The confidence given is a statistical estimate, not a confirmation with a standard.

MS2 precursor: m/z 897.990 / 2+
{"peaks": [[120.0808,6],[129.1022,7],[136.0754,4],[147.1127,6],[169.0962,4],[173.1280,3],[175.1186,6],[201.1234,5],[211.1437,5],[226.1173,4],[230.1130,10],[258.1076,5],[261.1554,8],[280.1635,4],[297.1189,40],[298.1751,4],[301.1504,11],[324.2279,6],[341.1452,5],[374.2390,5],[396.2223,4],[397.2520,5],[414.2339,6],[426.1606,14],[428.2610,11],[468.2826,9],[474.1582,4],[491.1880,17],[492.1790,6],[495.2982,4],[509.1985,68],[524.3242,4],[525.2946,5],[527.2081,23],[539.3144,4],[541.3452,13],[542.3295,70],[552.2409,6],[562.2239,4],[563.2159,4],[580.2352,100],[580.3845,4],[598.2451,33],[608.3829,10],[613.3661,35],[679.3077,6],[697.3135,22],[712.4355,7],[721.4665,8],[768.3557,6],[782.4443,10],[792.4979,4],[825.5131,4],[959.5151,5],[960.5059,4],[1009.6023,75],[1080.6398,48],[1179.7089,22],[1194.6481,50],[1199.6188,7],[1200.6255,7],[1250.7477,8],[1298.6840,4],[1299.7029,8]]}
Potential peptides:
1. QGQETAVAPSLVAPALNK via the M+1 peak 0.75
2. Q[Deamidated]GQETAVAPSLVAPALNK 0.15
Either deamidation, or the instrument picked a heavier isotope.
Protein: Microtubule-associated protein RP/EB family member 1 (MAPRE1, Q15691)
Labelled peaks (first sequence): 1009.6023: y(10) | 542.3295: y(5) | 1080.6398: y(11) | 297.1189: b(3)-NH3 | 613.3661: y(6) | 598.2451: b(6)-NH3 | 527.2081: b(5)-NH3 | 697.3135: b(7)-NH3 | 1179.7089: y(12) | 426.1606: b(4)-NH3 | 230.1130: QE-CO internal | 468.2826: PSLVA internal | 261.1554: y(2) | 1250.7477: y(13) | 712.4355: y(7) | 129.1022: y(1)-H2O | 147.1127: y(1) | 768.3557: b(8)-NH3 | 374.2390: y(3) | 201.1234: SL internal | 258.1076: QE internal | 298.1751: PSL internal | 169.0962: AP internal | 396.2223: PALN internal | 280.1635: PSL-H2O internal | 825.5131: y(8) | 173.1280: SL-CO internal

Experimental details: The biological source of the sample is Homo sapiens. Experimental condition: run type: fraction series; strain: HEK293; material: cells; dose: 250 µg peptide; fraction: 04. Proteolysis was carried out with trypsin. These are HCD spectra.